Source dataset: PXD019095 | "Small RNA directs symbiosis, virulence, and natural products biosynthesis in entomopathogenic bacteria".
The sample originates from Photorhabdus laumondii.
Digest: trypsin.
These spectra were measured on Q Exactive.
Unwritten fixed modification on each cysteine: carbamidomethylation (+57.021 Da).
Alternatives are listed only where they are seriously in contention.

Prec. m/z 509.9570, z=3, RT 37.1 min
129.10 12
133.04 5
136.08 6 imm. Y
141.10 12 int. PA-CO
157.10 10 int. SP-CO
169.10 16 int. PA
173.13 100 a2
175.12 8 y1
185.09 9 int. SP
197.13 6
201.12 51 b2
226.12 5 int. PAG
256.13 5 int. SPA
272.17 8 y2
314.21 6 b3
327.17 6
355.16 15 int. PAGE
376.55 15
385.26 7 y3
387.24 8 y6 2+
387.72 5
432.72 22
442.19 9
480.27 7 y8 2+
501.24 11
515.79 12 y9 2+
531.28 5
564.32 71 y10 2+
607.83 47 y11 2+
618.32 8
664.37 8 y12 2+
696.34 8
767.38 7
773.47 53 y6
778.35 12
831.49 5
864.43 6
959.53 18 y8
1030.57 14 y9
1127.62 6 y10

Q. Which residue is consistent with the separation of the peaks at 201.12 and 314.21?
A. The spacing comes out at 113.09. That corresponds to leucine or isoleucine (L/I), residue mass 113.08.

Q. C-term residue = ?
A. Arginine, symbol R.

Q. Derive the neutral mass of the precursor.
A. Computed: 1526.849 Da. Method: (m/z − 1.00728) × 3.

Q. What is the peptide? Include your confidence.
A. SLISPAGEPYKLPR (0.99)